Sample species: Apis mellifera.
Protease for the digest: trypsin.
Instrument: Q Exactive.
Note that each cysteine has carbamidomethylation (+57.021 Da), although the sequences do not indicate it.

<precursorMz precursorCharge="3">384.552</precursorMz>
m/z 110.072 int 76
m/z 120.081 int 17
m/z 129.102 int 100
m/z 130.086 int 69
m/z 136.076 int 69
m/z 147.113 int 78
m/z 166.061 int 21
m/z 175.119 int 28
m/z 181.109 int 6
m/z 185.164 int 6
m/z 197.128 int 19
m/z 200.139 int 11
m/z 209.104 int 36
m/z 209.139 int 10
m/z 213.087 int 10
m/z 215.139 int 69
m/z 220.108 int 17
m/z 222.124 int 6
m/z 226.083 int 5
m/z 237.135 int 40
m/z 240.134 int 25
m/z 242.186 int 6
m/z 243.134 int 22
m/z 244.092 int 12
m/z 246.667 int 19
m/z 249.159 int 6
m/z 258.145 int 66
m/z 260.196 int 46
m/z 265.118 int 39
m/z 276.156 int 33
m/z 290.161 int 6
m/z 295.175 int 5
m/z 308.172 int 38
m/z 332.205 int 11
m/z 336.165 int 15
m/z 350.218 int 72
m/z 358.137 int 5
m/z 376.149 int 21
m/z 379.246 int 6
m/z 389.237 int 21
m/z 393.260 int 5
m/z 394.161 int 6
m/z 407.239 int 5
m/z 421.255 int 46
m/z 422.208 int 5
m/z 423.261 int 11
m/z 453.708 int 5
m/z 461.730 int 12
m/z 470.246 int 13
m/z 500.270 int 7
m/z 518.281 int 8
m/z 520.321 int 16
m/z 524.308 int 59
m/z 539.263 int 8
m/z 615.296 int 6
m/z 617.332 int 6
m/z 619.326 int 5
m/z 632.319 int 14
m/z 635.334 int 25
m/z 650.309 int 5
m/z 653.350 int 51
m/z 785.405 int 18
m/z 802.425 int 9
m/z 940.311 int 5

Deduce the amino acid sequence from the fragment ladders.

For precursor m/z 384.552 and charge 3+: neutral mass 1150.634 Da.

The y series goes from the C-terminus, and its starting value is water plus a proton (19.018):
y1 147.113: +128.095 = K
y2 276.156: +129.043 = E
y3 389.237: +113.081 = L/I
y4 518.281: +129.044 = E
y5 632.319: +114.038 = N
y7 802.425: +170.106 = tentatively A + V, or G + L/I, order unknown
Difference between MH+ and the last y ion: 349.22 = unidentified residues

Take a proton (1.007) as the start and read the b series from the N-terminus:
b? 350.218: +349.211 = unidentified residues
b? 421.255: +71.037 = A
b? 520.321: +99.066 = V

These steps get as far as <gap 349.211>AVNELEK, leaving the gaps open. Read L as L or I.

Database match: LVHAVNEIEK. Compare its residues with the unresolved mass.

LVH accounts for the 349.211 gap (calc. 349.211).
Total: 1150.635 Da calculated, 1150.634 Da from the precursor.

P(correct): 0.99
Peaks accounted for: 147.113 (y1+); 276.156 (y2+); 389.237 (y3+); 518.281 (y4+); 632.319 (y5+); 802.425 (y7+); 470.246 (y8++); 350.218 (b3+); 421.255 (b4+); 520.321 (b5+); 129.102 (y1-H2O+); 130.086 (y1-NH3+); 258.145 (y2-H2O+); 500.270 (y4-H2O+); 615.296 (y5-NH3+); 785.405 (y7-NH3+); 461.730 (y8-NH3++); 332.205 (b3-H2O+); 617.332 (b6-NH3+); 185.164 (a2+); 393.260 (a4+); 308.172 (internal VHA); 407.239 (internal VHAV); 110.072 (imm H)